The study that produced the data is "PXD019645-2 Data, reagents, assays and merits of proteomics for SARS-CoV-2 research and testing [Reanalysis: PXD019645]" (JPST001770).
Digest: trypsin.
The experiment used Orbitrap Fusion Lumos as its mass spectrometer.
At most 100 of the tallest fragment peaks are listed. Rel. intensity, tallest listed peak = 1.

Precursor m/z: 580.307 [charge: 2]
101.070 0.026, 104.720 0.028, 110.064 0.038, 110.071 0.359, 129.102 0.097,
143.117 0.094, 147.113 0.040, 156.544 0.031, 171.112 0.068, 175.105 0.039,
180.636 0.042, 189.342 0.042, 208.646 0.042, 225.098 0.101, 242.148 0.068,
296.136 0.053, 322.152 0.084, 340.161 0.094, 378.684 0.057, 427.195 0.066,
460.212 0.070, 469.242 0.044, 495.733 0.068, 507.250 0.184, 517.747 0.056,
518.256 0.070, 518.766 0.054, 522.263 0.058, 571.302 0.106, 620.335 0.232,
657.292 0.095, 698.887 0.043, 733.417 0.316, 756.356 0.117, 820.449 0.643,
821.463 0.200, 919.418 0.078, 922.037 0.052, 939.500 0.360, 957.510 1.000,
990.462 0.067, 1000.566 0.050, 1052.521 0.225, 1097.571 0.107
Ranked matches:
  TTHSLLSSGTR (confident, 99%)
Modified residues: none; Theoretical neutral mass: 1158.5993 Da; Cleavages seen: 5 of 10; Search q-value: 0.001; Observed mass: 1158.599 Da; Residues the ladder does not order: S7-R11
Annotated peaks: 957.510 is y9, 820.449 is y8, 939.500 is y9-H2O, 110.071 is immonium H, 733.417 is y7, 620.335 is y6, 507.250 is y5, 571.302 is p-H2O++, 225.098 is internal HS, 340.161 is b3, 322.152 is b3-H2O, 427.195 is b4, 522.263 is b5-H2O, 175.105 is a2